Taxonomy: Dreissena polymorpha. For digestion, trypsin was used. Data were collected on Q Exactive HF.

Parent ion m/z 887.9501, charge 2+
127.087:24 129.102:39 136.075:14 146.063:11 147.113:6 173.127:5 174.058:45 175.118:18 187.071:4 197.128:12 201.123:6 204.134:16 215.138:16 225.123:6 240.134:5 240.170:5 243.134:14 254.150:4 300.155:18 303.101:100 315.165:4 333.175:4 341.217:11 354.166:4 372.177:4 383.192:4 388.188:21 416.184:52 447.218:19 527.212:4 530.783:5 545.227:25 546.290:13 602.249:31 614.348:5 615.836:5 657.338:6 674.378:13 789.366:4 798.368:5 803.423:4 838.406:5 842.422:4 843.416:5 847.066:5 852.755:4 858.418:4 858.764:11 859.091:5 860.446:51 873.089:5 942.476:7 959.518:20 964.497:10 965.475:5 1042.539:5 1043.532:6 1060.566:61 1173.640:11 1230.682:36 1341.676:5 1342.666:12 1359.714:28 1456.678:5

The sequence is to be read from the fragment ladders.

Precursor record: m/z 887.9501 | charge 2+ | neutral mass 1773.886 Da.

Start at 19.018 (water plus a proton) and follow the y series from the C-terminus:
y1 147.113: +128.095 = K
y2 204.134: +57.021 = G
y3 333.175: +129.041 = E
y4 447.218: +114.043 = N
y5 546.290: +99.072 = V
y6 674.378: +128.088 = K
y7 803.423: +129.045 = E
y8 860.446: +57.023 = G
y9 959.518: +99.072 = V
y10 1060.566: +101.048 = T
y11 1173.640: +113.074 = L/I
y ion 1359.714: +186.074 = a gap that could be W, or A + D, or E + G
From the last y ion to the intact peptide (MH+): 415.18 = a gap, left open

b ions, from the N-terminus, starting at a proton (1.007):
b1 174.058: +173.051 = M with the terminal +42.01
b2 303.101: +129.043 = E
b3 416.184: +113.083 = L/I
b4 545.227: +129.043 = E
b5 602.249: +57.022 = G

matched_peptide = [Acetyl]-MEIEGITVGEKVNEGK; calculated_mass = 1773.882 Da. The ladders do not distinguish L from I.

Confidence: 0.99
Ions assigned: y1 +K = 147.113 | y2 +G = 204.134 | y3 +E = 333.175 | y4 +N = 447.218 | y5 +V = 546.290 | y6 +K = 674.378 | y7 +E = 803.423 | y8 +G = 860.446 | y9 +V = 959.518 | y10 +T = 1060.566 | y10 2+ = 530.783 | y11 +I = 1173.640 | y12 +G = 1230.682 | y12 2+ = 615.836 | y13 +E = 1359.714 | b1 +[Acetyl]-M = 174.058 | b2 +E = 303.101 | b3 +I = 416.184 | b4 +E = 545.227 | b5 +G = 602.249 | y1-H2O = 129.102 | y3-H2O = 315.165 | y8-H2O = 842.422 | y8-NH3 = 843.416 | y9-NH3 = 942.476 | y10-H2O = 1042.539 | y10-NH3 = 1043.532 | y13-NH3 = 1342.666 | b4-H2O = 527.212 | b7-H2O = 798.368 | a1 = 146.063 | a3 = 388.188 | int TV-CO = 173.127 | int EG = 187.071 | int IT-H2O = 197.128 | int TV = 201.123 | int IT = 215.138 | int EI-H2O = 225.123 | int EI = 243.134 | int IEG = 300.155 | int EIE-H2O = 354.166 | int EIE = 372.177